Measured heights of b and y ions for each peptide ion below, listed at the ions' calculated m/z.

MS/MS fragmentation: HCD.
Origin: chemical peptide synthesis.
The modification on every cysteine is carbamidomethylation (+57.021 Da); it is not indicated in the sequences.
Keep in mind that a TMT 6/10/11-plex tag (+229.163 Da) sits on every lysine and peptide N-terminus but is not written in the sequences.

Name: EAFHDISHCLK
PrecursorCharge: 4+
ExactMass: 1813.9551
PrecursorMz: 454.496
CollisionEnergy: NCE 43
mz_values: [357.692, 359.213, 376.276, 393.728, 415.206, 430.250, 437.244, 471.748, 489.360, 515.264, 577.318, 649.390, 714.377, 786.449, 829.404, 873.481, 942.488, 1029.520]
intensity_values: [27, 61, 98, 7, 100, 85, 3, 3, 43, 6, 62, 25, 4, 2, 15, 2, 2, 2]
label: ["b4^2", "b1", "y1", "y4^2", "b5^2", "b2", "y5^2", "b6^2", "y2", "b7^2", "b3", "y3", "b4", "y4", "b5", "y5", "b6", "b7"]

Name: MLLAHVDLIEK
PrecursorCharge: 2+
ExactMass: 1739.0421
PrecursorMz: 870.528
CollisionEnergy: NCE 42
mz_values: [361.211, 376.276, 398.241, 474.295, 505.318, 587.379, 618.402, 658.416, 731.486, 795.475, 846.513, 894.543, 945.582, 1009.570, 1082.641, 1122.654, 1153.678]
intensity_values: [93, 63, 4, 100, 34, 71, 14, 65, 23, 25, 21, 7, 16, 24, 8, 6, 6]
label: ["b1", "y1", "b5^2", "b2", "y2", "b3", "y3", "b4", "y4", "b5", "y5", "b6", "y6", "b7", "y7", "b8", "y8"]

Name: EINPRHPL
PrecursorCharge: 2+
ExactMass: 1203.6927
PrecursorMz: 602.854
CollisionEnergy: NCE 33
mz_values: [229.155, 359.213, 366.214, 420.250, 472.297, 488.780, 586.340, 619.367, 733.410, 839.494, 846.494, 976.553]
intensity_values: [94, 40, 49, 86, 25, 100, 51, 30, 22, 42, 37, 31]
label: ["y2", "b1", "y3", "b5^2", "b2", "b6^2", "b3", "y5", "y6", "b5", "y7", "b6"]

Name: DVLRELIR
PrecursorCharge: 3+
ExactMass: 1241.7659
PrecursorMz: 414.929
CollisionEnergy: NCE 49
mz_values: [175.119, 288.203, 343.719, 345.197, 357.229, 401.287, 421.750, 444.266, 449.795, 530.330, 557.350]
intensity_values: [56, 10, 2, 100, 17, 10, 5, 29, 2, 10, 8]
label: ["y1", "y2", "y5^2", "b1", "b4^2", "y3", "b5^2", "b2", "y7^2", "y4", "b3"]

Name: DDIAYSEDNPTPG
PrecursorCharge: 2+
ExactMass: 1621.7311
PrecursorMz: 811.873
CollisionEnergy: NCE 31
mz_values: [173.092, 274.140, 345.197, 371.193, 460.224, 573.308, 644.345, 807.409, 894.441, 1023.483, 1138.510, 1252.553, 1349.606, 1450.654]
intensity_values: [100, 1, 4, 4, 15, 16, 37, 42, 13, 10, 28, 47, 2, 9]
label: ["y2", "y3", "b1", "y4", "b2", "b3", "b4", "b5", "b6", "b7", "b8", "b9", "b10", "b11"]